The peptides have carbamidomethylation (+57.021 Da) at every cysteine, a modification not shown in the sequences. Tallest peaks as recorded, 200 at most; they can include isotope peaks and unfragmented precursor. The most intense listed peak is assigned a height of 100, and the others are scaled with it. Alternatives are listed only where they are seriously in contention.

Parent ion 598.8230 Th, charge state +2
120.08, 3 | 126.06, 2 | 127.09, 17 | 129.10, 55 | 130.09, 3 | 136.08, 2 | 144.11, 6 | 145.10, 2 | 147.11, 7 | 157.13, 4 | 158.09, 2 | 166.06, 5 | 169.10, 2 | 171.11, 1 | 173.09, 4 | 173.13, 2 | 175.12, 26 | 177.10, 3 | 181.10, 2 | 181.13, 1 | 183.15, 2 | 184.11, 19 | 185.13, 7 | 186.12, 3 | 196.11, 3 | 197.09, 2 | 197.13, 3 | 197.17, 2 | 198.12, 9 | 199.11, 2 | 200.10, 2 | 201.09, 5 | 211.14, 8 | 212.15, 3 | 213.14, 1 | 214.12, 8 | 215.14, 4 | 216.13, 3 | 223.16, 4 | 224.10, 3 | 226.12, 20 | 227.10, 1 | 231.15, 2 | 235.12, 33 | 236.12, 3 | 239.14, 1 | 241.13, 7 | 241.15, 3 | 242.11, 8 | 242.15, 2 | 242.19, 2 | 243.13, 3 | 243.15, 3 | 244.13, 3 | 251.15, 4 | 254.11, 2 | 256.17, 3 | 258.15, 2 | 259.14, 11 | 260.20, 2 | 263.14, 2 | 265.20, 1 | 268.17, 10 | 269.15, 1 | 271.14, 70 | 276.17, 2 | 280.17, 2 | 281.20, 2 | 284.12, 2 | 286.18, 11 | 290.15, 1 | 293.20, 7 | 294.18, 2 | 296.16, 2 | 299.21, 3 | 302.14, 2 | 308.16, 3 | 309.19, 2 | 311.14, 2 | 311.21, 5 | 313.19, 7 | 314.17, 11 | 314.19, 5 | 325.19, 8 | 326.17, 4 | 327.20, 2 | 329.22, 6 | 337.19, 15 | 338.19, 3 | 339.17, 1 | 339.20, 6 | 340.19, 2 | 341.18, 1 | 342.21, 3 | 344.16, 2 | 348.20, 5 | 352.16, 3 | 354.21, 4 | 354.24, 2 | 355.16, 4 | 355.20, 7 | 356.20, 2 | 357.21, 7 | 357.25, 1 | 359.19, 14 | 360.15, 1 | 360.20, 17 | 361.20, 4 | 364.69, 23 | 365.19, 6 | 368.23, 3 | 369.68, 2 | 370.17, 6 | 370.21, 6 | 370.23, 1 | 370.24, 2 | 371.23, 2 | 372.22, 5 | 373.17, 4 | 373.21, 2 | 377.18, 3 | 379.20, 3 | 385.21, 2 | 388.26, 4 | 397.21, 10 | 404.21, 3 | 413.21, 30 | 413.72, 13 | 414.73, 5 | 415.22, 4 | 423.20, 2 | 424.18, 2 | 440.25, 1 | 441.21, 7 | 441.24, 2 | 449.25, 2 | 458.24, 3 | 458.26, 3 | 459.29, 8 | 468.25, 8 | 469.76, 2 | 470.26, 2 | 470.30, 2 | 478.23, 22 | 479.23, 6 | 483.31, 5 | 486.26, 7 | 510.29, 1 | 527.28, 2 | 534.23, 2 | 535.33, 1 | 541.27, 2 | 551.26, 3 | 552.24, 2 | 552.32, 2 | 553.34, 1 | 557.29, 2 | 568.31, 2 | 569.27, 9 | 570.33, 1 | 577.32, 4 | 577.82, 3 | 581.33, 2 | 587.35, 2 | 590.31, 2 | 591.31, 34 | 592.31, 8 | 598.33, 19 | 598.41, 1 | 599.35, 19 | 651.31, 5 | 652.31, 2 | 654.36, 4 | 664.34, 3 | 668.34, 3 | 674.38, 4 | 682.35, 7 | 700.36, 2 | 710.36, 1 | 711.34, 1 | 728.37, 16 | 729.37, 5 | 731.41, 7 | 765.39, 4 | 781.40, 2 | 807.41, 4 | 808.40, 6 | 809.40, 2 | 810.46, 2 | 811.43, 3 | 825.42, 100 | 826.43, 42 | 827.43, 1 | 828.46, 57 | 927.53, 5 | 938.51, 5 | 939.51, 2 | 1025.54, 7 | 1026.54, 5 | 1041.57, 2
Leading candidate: [+43.0058]-KSIPHITSDR, probability 99%
Modifications: carbamylation on the N-terminus | Elemental formula: C50H85N17O17 | Monoisotopic mass: 1195.6309 Da | Bonds covered: 9 of 9 | Precursor neutral mass: 1195.631 Da
Annotated peaks:
175.12 y1
290.15 y2
377.18 y3
478.23 y4
591.31 y5
296.16 y5++
728.37 y6
364.69 y6++
825.42 y7
413.21 y7++
938.51 y8
469.76 y8++
1025.54 y9
259.14 b2
372.22 b3
158.09 y1-NH3
360.15 y3-NH3
710.36 y6-H2O
711.34 y6-NH3
807.41 y7-H2O
808.40 y7-NH3
404.21 y7-H2O++
241.13 b2-H2O
242.11 b2-NH3
354.21 b3-H2O
355.20 b3-NH3
144.11 a1
231.15 a2
590.31 p-NH3++
348.20 int. IPH
449.25 int. PHIT
651.31 int. PHITSD
356.20 b3-NH3 isotope
365.19 y6++ isotope
413.72 y7++ isotope
479.23 y4 isotope
592.31 y5 isotope
652.31 int. PHITSD isotope
729.37 y6 isotope
809.40 y7-NH3 isotope
826.43 y7 isotope
827.43 y7 2nd isotope
939.51 y8 isotope
1026.54 y9 isotope

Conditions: Material from Homo sapiens was analysed. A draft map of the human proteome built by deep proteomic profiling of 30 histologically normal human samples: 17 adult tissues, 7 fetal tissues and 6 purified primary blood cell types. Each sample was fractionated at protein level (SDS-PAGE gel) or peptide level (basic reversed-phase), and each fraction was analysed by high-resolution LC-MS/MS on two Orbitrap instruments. For digestion, trypsin was used. Frag. method: HCD.